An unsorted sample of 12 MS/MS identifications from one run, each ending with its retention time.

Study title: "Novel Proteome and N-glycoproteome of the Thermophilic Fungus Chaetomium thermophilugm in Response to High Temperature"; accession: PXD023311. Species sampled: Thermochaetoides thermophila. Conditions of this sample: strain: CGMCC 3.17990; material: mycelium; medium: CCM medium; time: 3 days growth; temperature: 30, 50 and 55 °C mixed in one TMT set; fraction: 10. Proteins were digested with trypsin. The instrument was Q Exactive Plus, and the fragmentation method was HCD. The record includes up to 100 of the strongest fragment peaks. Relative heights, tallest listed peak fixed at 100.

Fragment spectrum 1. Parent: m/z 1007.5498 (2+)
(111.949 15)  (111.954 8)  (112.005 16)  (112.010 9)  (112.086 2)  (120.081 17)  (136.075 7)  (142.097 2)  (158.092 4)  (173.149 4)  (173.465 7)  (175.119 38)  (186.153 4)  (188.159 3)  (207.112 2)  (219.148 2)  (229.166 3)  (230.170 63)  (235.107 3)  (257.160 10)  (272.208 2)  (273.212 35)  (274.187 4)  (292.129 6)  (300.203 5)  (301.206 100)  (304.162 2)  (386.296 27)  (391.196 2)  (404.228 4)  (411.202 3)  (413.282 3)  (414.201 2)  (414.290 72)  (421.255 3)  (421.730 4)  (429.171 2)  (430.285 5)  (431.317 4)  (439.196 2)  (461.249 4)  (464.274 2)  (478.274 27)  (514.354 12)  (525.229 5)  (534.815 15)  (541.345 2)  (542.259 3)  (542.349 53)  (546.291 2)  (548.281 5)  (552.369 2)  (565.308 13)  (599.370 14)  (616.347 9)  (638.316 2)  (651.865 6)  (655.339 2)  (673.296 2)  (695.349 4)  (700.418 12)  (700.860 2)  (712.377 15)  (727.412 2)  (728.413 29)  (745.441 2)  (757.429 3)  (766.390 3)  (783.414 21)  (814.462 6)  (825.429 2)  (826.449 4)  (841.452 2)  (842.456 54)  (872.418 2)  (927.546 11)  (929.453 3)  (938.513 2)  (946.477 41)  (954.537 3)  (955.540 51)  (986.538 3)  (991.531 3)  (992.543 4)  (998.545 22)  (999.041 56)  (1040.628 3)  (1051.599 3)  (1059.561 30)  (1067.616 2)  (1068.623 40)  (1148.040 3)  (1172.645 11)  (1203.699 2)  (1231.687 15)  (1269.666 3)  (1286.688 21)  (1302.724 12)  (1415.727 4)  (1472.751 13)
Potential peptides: {"[TMT6plex]-AIQGENIIYAFSGFVR": 0.99}
Fragment matches: 175.119 y1, 274.187 y2, 421.255 y3, 478.274 y4, 565.308 y5, 712.377 y6, 783.414 y7, 946.477 y8, 1059.561 y9, 1172.645 y10, 1286.688 y11, 1415.727 y12, 1472.751 y13, 301.206 b1, 414.290 b2, 542.349 b3, 599.370 b4, 728.413 b5, 842.456 b6, 955.540 b7, 1068.623 b8, 1231.687 b9, 1302.724 b10, 158.092 y1-NH3, 257.160 y2-NH3, 404.228 y3-NH3, 461.249 y4-NH3, 548.281 y5-NH3, 695.349 y6-NH3, 766.390 y7-NH3, 929.453 y8-NH3, 1269.666 y11-NH3, 825.429 b6-NH3, 938.513 b7-NH3, 1051.599 b8-NH3, 273.212 a1, 386.296 a2, 514.354 a3, 700.418 a5, 814.462 a6, 927.546 a7, 1040.628 a8, 1203.699 a9, 998.545 p-H2O^2, 999.041 p-NH3^2, 207.112 int. YA-CO, 235.107 int. YA, 292.129 int. FSG, 391.196 int. SGFV, 414.201 int. GENI, 429.171 int. QGEN, 439.196 int. FSGF, 112.086 immonium R-NH3, 120.081 immonium F, 136.075 immonium Y, 230.170 intact tag
Recorded at 34.9 min

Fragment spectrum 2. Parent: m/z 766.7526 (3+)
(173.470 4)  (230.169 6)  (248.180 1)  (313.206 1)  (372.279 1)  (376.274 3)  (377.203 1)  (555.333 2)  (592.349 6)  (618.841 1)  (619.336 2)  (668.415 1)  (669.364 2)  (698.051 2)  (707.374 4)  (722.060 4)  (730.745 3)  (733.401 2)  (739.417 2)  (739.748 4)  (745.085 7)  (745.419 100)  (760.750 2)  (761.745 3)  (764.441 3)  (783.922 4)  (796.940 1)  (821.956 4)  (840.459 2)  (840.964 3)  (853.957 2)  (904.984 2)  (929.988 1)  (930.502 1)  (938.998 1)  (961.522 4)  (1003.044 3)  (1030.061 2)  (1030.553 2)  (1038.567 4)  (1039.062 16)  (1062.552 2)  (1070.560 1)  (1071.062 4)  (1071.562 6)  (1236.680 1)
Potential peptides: {"[TMT6plex]-M[Oxidation]LEITQTGK[TMT6plex]DDSEK[TMT6plex]": 0.99}
Fragment matches: 376.274 y1, 592.349 y3, 707.374 y4, 1236.680 y7, 618.841 y7^2, 669.364 y8^2, 733.401 y9^2, 783.922 y10^2, 840.459 y11^2, 904.984 y12^2, 377.203 b1, 619.336 b3, 961.522 b6, 1062.552 b7, 853.957 b11^2, 555.333 b3-CH4SO, 668.415 b4-CH4SO, 745.419 p-CH4SO^3, 760.750 p-H2O^3, 230.169 intact tag, 840.964 y11^2 M+1
Recorded at 16.2 min

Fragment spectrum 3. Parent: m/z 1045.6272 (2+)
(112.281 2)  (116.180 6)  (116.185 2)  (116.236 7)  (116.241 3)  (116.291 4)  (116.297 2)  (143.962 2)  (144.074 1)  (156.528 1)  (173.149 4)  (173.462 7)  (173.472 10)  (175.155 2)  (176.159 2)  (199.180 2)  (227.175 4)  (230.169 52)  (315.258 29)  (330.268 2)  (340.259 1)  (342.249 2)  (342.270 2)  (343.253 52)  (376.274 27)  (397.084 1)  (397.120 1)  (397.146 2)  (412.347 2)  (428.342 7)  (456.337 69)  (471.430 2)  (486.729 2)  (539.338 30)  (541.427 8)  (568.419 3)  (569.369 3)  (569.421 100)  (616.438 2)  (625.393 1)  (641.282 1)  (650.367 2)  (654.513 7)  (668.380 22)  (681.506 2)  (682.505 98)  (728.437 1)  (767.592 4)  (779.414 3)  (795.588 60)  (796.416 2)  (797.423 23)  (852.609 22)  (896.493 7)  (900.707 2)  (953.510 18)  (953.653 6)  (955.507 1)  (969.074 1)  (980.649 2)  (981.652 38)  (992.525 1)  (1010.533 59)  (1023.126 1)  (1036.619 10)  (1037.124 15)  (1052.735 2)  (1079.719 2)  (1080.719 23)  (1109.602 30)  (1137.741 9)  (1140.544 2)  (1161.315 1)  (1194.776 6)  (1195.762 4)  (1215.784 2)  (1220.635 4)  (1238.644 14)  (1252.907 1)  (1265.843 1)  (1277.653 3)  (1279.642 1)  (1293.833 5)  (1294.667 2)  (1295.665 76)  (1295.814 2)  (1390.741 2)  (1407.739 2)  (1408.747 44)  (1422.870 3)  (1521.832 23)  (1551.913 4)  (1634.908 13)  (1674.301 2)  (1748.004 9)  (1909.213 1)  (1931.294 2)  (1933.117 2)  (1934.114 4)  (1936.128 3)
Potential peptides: {"[TMT6plex]-ILLLLGEVGGVEEYK[TMT6plex]": 0.99}
Fragment matches: 376.274 y1, 539.338 y2, 668.380 y3, 797.423 y4, 896.493 y5, 953.510 y6, 1010.533 y7, 1109.602 y8, 1238.644 y9, 1295.665 y10, 1408.747 y11, 1521.832 y12, 1634.908 y13, 1748.004 y14, 343.253 b1, 456.337 b2, 569.421 b3, 682.505 b4, 795.588 b5, 852.609 b6, 981.652 b7, 1080.719 b8, 1137.741 b9, 1293.833 b11, 1422.870 b12, 1551.913 b13, 650.367 y3-H2O, 779.414 y4-H2O, 992.525 y7-H2O, 1220.635 y9-H2O, 1277.653 y10-H2O, 1390.741 y11-H2O, 315.258 a1, 428.342 a2, 541.427 a3, 654.513 a4, 767.592 a5, 953.653 a7, 1265.843 a11, 1036.619 p-H2O^2, 199.180 int. LL-CO, 227.175 int. LL, 340.259 int. LLL, 230.169 intact tag, 1037.124 p-H2O^2 M+1
Recorded at 36.5 min

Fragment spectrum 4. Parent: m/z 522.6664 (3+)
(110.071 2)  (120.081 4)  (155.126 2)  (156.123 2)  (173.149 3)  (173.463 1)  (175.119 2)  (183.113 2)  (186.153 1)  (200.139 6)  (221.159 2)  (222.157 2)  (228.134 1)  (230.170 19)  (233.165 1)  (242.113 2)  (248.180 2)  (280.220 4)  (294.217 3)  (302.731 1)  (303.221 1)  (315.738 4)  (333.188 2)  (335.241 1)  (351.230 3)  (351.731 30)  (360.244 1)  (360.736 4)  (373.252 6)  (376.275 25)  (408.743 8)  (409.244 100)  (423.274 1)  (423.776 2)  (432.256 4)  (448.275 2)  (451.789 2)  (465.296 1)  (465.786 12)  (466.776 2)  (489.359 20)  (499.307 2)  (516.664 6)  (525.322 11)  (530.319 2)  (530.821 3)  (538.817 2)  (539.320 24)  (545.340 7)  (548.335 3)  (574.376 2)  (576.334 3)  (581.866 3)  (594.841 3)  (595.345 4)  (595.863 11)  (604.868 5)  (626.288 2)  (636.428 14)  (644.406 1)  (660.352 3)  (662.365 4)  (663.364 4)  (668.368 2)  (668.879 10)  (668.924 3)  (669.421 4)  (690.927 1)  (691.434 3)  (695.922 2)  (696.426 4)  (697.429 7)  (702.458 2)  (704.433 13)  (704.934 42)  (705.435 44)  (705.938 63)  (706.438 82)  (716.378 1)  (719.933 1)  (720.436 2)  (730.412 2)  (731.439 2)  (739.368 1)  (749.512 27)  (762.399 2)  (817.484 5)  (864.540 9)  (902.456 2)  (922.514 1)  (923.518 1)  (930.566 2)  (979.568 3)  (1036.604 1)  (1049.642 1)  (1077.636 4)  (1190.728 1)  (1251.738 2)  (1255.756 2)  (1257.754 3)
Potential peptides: {"[TMT6plex]-K[TMT6plex]DDLFIK[TMT6plex]": 0.99}
Fragment matches: 376.275 y1, 489.359 y2, 636.428 y3, 749.512 y4, 864.540 y5, 979.568 y6, 294.217 b1^2, 702.458 b2, 351.731 b2^2, 817.484 b3, 409.244 b3^2, 930.566 b4, 465.786 b4^2, 1077.636 b5, 539.320 b5^2, 1190.728 b6, 595.863 b6^2, 530.319 b5-H2O^2, 1049.642 a5, 516.664 p-H2O^3, 120.081 immonium F, 230.170 intact tag
Recorded at 21.4 min

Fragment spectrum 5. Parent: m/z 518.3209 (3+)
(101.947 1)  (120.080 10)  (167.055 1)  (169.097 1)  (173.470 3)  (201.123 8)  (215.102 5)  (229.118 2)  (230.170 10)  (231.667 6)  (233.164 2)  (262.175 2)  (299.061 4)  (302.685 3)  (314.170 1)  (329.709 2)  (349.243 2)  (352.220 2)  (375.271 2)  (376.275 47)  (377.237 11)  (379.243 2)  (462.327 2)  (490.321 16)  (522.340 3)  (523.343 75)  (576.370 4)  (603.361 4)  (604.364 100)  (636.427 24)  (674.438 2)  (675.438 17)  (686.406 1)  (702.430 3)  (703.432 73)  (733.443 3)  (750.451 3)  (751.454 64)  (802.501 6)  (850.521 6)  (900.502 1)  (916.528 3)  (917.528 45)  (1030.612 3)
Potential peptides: {"[TMT6plex]-FINVVDLFK[TMT6plex]": 0.99}
Fragment matches: 376.275 y1, 523.343 y2, 262.175 y2^2, 636.427 y3, 751.454 y4, 850.521 y5, 377.237 b1, 490.321 b2, 604.364 b3, 703.432 b4, 802.501 b5, 917.528 b6, 1030.612 b7, 733.443 y4-H2O, 686.406 b4-NH3, 900.502 b6-NH3, 349.243 a1, 462.327 a2, 576.370 a3, 675.438 a4, 201.123 int. DL-CO, 215.102 int. VD, 229.118 int. DL, 314.170 int. VVD, 120.080 immonium F, 230.170 intact tag
Recorded at 35.7 min

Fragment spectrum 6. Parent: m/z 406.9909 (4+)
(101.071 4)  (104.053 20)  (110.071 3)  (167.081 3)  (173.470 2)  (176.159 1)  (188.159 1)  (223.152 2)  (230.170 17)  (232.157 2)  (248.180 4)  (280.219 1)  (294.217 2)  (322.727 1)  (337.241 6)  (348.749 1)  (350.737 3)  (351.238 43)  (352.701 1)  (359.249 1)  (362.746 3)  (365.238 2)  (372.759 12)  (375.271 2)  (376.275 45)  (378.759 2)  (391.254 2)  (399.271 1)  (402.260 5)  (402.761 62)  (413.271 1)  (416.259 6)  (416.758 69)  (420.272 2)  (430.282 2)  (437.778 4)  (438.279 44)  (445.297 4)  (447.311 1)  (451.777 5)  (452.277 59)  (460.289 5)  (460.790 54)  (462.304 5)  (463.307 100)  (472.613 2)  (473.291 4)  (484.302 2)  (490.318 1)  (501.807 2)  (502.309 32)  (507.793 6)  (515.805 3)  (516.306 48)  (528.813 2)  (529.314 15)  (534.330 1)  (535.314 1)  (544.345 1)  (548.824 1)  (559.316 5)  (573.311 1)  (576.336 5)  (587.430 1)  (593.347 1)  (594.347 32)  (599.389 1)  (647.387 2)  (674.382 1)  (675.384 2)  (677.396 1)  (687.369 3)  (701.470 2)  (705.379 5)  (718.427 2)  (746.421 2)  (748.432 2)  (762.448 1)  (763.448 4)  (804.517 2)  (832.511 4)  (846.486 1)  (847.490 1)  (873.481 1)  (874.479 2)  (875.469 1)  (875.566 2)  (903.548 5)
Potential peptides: {"[TMT6plex]-K[TMT6plex]GGMAQMSK[TMT6plex]": 0.99}
Fragment matches: 376.275 y1, 463.307 y2, 232.157 y2^2, 594.347 y3, 587.430 b1, 294.217 b1^2, 322.727 b2^2, 701.470 b3, 351.238 b3^2, 832.511 b4, 416.758 b4^2, 903.548 b5, 452.277 b5^2, 516.306 b6^2, 359.249 y1-NH3, 445.297 y2-H2O, 223.152 y2-H2O^2, 576.336 y3-H2O, 705.379 y4-NH3, 352.701 y4-H2O^2, 507.793 b6-NH3^2, 573.311 b7-NH3^2, 804.517 a4, 101.071 immonium Q, 104.053 immonium M, 230.170 intact tag
Recorded at 12.6 min

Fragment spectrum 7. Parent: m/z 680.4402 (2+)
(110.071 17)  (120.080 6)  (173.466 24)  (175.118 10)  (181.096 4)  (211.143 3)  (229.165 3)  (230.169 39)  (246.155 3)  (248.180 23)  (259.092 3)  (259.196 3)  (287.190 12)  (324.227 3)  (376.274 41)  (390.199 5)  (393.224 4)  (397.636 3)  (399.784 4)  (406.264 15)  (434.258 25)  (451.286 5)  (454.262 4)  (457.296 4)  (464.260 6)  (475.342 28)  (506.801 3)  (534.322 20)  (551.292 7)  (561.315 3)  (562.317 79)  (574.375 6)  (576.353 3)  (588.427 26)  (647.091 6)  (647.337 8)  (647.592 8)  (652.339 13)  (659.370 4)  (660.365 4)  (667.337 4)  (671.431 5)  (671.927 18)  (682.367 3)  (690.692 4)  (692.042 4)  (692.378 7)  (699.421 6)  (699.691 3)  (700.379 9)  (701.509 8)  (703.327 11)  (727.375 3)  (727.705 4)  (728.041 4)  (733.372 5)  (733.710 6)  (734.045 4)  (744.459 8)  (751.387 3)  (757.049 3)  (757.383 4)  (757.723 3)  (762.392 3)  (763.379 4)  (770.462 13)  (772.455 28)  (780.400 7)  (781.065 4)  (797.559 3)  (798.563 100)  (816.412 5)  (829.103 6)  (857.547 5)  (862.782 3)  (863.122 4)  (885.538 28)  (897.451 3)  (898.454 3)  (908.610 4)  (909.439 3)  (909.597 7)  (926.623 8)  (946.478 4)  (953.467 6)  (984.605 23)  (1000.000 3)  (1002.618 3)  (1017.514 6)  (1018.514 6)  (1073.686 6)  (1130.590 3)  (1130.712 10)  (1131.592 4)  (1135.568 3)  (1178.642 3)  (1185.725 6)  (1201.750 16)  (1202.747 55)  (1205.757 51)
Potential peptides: {"[TMT6plex]-GFQPIIVK[TMT6plex]": 0.99}
Fragment matches: 376.274 y1, 475.342 y2, 588.427 y3, 701.509 y4, 798.563 y5, 399.784 y5^2, 926.623 y6, 1073.686 y7, 287.190 b1, 434.258 b2, 562.317 b3, 659.370 b4, 772.455 b5, 885.538 b6, 984.605 b7, 909.597 y6-NH3, 259.196 a1, 406.264 a2, 534.322 a3, 744.459 a5, 857.547 a6, 671.431 p-H2O^2, 671.927 p-NH3^2, 211.143 int. PI, 324.227 int. PII, 120.080 immonium F, 230.169 intact tag
Recorded at 25.3 min

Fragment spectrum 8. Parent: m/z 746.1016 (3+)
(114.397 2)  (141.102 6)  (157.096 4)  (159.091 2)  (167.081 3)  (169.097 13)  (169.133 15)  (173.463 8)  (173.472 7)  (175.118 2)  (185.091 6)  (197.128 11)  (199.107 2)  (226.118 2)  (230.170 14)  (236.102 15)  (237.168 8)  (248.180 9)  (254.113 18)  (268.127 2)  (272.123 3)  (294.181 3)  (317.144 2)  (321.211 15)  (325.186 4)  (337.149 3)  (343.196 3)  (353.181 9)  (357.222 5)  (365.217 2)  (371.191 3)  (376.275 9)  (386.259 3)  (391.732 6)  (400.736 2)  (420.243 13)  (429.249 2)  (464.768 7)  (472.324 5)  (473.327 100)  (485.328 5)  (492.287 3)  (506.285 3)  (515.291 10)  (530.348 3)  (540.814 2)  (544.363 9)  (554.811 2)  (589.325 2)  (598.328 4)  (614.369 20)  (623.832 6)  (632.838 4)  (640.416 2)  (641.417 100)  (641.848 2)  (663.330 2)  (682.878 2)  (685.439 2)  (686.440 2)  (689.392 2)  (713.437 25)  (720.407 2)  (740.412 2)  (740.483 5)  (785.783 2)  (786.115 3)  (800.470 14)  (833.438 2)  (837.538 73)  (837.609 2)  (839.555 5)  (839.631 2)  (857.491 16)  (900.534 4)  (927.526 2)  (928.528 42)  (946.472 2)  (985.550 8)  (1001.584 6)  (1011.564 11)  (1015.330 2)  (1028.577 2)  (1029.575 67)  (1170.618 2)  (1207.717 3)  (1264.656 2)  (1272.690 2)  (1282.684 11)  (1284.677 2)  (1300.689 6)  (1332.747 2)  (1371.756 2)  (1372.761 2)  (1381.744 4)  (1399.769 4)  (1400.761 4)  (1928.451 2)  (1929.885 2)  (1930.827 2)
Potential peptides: {"[TMT6plex]-GVVEVSGATPSSVPVPAPK[TMT6plex]": 0.99}
Fragment matches: 376.275 y1, 473.327 y2, 237.168 y2^2, 544.363 y3, 641.417 y4, 321.211 y4^2, 740.483 y5, 837.538 y6, 1207.717 y10, 386.259 b2, 485.328 b3, 614.369 b4, 713.437 b5, 800.470 b6, 857.491 b7, 928.528 b8, 1029.575 b9, 1300.689 b12, 1399.769 b13, 1011.564 b9-H2O, 1282.684 b12-H2O, 1381.744 b13-H2O, 685.439 a5, 900.534 a8, 1001.584 a9, 1272.690 a12, 1371.756 a13, 141.102 int. PA-CO, 157.096 int. PS-CO, 167.081 int. PS-H2O, 169.097 int. PA, 169.133 int. VP-CO, 185.091 int. PS, 197.128 int. VP, 199.107 int. TP, 254.113 int. PSS-H2O, 272.123 int. PSS, 294.181 int. PVP, 317.144 int. SGAT, 365.217 int. PVPA, 371.191 int. PSSV, 230.170 intact tag, 1372.761 a13 M+1, 1400.761 b13 M+1
Recorded at 21.3 min

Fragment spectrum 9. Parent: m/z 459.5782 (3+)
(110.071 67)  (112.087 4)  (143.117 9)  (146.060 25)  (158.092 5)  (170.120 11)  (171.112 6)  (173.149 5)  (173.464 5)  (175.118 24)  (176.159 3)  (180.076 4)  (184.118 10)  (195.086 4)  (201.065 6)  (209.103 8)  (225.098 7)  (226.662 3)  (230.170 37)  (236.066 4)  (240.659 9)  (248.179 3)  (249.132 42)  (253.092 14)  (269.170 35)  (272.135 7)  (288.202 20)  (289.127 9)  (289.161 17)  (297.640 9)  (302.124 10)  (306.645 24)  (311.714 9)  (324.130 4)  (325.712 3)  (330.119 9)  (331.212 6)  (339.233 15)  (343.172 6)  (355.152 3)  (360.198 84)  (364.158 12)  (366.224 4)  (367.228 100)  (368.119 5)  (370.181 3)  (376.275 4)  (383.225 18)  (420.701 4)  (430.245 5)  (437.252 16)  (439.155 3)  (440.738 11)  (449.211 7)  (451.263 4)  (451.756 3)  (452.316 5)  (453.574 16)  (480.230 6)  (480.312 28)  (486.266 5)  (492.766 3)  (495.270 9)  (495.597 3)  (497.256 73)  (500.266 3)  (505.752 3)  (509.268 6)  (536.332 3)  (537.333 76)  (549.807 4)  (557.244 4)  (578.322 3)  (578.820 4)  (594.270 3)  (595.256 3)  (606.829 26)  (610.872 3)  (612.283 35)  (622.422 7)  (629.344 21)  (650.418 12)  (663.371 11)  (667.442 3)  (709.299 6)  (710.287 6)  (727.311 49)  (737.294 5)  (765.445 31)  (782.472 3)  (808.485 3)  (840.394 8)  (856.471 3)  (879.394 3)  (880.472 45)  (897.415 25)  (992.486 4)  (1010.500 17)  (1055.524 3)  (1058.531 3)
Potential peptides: {"[TMT6plex]-HLGLDDHANR": 0.99}
Fragment matches: 175.118 y1, 289.161 y2, 360.198 y3, 497.256 y4, 249.132 y4^2, 612.283 y5, 306.645 y5^2, 727.311 y6, 364.158 y6^2, 840.394 y7, 420.701 y7^2, 897.415 y8, 449.211 y8^2, 1010.500 y9, 505.752 y9^2, 367.228 b1, 184.118 b1^2, 480.312 b2, 240.659 b2^2, 537.333 b3, 269.170 b3^2, 650.418 b4, 325.712 b4^2, 765.445 b5, 383.225 b5^2, 880.472 b6, 440.738 b6^2, 509.268 b7^2, 158.092 y1-NH3, 272.135 y2-NH3, 343.172 y3-NH3, 480.230 y4-NH3, 594.270 y5-H2O, 595.256 y5-NH3, 297.640 y5-H2O^2, 709.299 y6-H2O, 710.287 y6-NH3, 355.152 y6-H2O^2, 992.486 y9-H2O, 500.266 b7-H2O^2, 339.233 a1, 452.316 a2, 622.422 a4, 453.574 p-H2O^3, 143.117 int. LG-CO, 171.112 int. LG, 209.103 int. HA, 225.098 int. DH-CO, 253.092 int. DH, 324.130 int. DHA, 368.119 int. DDH, 439.155 int. DDHA, 110.071 immonium H, 112.087 immonium R-NH3, 230.170 intact tag
Recorded at 8.7 min

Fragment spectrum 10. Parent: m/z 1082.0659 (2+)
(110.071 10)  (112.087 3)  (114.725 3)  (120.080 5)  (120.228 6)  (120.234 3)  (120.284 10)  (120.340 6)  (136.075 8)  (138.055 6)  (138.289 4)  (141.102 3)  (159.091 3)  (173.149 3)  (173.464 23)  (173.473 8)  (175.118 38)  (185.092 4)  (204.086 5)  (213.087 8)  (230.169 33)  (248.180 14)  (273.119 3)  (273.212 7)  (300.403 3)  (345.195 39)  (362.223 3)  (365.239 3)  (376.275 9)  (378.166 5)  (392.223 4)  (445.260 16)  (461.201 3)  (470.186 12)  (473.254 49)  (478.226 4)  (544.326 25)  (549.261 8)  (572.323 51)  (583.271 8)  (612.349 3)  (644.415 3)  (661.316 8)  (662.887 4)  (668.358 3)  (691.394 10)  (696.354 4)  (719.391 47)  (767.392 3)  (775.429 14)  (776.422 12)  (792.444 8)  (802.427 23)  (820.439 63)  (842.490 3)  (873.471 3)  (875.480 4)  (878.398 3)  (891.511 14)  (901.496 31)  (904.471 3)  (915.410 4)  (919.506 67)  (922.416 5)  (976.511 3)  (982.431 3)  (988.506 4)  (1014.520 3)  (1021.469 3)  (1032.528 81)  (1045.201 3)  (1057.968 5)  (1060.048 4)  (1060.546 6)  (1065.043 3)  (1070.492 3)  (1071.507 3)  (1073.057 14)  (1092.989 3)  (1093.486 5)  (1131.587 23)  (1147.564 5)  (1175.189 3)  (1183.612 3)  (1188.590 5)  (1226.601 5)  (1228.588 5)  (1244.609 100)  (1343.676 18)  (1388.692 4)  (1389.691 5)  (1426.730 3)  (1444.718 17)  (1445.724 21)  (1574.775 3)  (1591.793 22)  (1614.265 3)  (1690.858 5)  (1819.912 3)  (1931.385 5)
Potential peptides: {"[TMT6plex]-DQVFTVPDGAELLASTDR": 0.90}
Fragment matches: 175.118 y1, 478.226 y4, 549.261 y5, 775.429 y7, 904.471 y8, 1032.528 y10, 1147.564 y11, 1244.609 y12, 1343.676 y13, 1444.718 y14, 1591.793 y15, 1690.858 y16, 345.195 b1, 473.254 b2, 572.323 b3, 719.391 b4, 820.439 b5, 919.506 b6, 1131.587 b8, 1388.692 b11, 273.119 y2-NH3, 461.201 y4-NH3, 1014.520 y10-H2O, 1226.601 y12-H2O, 1574.775 y15-NH3, 802.427 b5-H2O, 901.496 b6-H2O, 445.260 a2, 544.326 a3, 691.394 a4, 792.444 a5, 891.511 a6, 1073.057 p-H2O^2, 185.092 int. PD-CO, 213.087 int. PD, 470.186 int. PDGAE, 583.271 int. PDGAEL, 112.087 immonium R-NH3, 120.080 immonium F, 230.169 intact tag, 1389.691 b11 M+1, 1445.724 y14 M+1
Recorded at 30.9 min

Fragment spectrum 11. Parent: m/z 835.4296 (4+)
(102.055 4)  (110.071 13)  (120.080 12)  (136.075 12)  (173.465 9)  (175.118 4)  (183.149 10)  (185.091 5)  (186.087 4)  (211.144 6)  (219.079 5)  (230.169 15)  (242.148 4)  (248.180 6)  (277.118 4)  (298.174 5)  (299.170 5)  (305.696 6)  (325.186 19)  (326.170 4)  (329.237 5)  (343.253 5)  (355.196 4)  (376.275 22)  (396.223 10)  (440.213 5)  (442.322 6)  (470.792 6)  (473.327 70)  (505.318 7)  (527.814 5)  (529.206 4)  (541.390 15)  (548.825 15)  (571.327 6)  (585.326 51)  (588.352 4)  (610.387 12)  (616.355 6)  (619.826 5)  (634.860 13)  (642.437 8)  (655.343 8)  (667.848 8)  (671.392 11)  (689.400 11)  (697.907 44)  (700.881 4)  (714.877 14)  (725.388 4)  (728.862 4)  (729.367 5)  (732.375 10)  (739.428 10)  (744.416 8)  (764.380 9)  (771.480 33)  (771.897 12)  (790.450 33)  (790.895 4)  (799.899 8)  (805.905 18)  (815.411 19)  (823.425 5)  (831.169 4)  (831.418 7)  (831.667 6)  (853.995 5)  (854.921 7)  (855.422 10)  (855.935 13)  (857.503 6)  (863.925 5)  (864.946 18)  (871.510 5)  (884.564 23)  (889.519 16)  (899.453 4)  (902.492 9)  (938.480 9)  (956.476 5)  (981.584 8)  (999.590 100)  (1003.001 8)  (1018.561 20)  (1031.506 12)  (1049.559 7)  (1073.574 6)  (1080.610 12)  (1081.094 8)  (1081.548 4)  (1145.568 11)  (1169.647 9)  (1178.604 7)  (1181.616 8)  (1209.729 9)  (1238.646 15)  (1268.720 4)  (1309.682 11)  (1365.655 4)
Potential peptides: {"[TMT6plex]-RLEQIANDVC[Carbamidomethyl]NSVFEGVEFYEHPK[TMT6plex]": 0.98}
Fragment matches: 376.275 y1, 473.327 y2, 610.387 y3, 305.696 y3^2, 739.428 y4, 902.492 y5, 1049.559 y6, 1178.604 y7, 667.848 y9^2, 732.375 y10^2, 805.905 y11^2, 470.792 b6^2, 527.814 b7^2, 1169.647 b8, 585.326 b8^2, 1268.720 b9, 634.860 b9^2, 714.877 b10^2, 771.897 b11^2, 815.411 b12^2, 864.946 b13^2, 938.480 b14^2, 1003.001 b15^2, 1031.506 b16^2, 1145.568 b18^2, 855.935 b13-H2O^2, 831.169 p-NH3^4, 299.170 int. IAN, 102.055 immonium E, 110.071 immonium H, 120.080 immonium F, 136.075 immonium Y, 230.169 intact tag, 831.418 p-NH3^4 M+1, 831.667 p-NH3^4 M+2
Recorded at 34.1 min

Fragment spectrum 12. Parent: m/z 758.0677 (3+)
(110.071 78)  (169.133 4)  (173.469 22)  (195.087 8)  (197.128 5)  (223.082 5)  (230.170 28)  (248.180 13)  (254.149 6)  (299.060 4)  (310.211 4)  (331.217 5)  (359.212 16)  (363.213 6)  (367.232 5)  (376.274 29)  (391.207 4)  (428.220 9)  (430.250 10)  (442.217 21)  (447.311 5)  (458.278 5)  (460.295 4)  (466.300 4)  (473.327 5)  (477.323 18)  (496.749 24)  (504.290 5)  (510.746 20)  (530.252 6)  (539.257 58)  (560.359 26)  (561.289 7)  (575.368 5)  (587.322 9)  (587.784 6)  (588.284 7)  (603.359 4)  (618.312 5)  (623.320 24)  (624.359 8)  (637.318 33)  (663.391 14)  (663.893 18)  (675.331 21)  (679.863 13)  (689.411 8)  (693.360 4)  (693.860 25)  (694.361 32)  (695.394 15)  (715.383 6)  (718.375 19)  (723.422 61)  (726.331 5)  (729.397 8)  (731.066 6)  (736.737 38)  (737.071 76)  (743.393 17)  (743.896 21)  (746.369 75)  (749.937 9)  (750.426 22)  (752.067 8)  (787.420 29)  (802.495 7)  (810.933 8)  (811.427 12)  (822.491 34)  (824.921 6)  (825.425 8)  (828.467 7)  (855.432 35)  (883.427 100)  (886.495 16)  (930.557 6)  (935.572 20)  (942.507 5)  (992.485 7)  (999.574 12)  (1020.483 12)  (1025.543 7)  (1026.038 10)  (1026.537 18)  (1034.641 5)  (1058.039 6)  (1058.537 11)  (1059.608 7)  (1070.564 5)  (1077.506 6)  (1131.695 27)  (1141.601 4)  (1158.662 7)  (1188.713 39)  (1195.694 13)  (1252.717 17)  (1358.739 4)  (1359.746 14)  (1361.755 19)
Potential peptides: {"[TMT6plex]-EAMGGAHHGPVLVYM[Oxidation]TK[TMT6plex]": 0.99}
Fragment matches: 376.274 y1, 477.323 y2, 624.359 y3, 787.420 y4, 886.495 y5, 999.574 y6, 1195.694 y8, 1252.717 y9, 695.394 y10^2, 359.212 b1, 430.250 b2, 561.289 b3, 618.312 b4, 675.331 b5, 746.369 b6, 883.427 b7, 442.217 b7^2, 1020.483 b8, 510.746 b8^2, 1077.506 b9, 539.257 b9^2, 587.784 b10^2, 637.318 b11^2, 693.860 b12^2, 743.393 b13^2, 824.921 b14^2, 460.295 y2-NH3, 560.359 y3-CH4SO, 723.422 y4-CH4SO, 822.491 y5-CH4SO, 935.572 y6-CH4SO, 1034.641 y7-CH4SO, 1131.695 y8-CH4SO, 1188.713 y9-CH4SO, 663.391 y10-CH4SO^2, 530.252 b9-H2O^2, 331.217 a1, 718.375 a6, 855.432 a7, 992.485 a8, 736.737 p-CH4SO^3, 752.067 p-H2O^3, 169.133 int. PV-CO, 195.087 int. HG, 197.128 int. PV, 254.149 int. GPV, 310.211 int. PVL, 367.232 int. GPVL, 391.207 int. HGPV, 110.071 immonium H, 230.170 intact tag, 588.284 b10^2 M+1, 663.893 y10-CH4SO^2 M+1, 694.361 b12^2 M+1, 737.071 p-CH4SO^3 M+1, 743.896 b13^2 M+1, 825.425 b14^2 M+1
Recorded at 14.6 min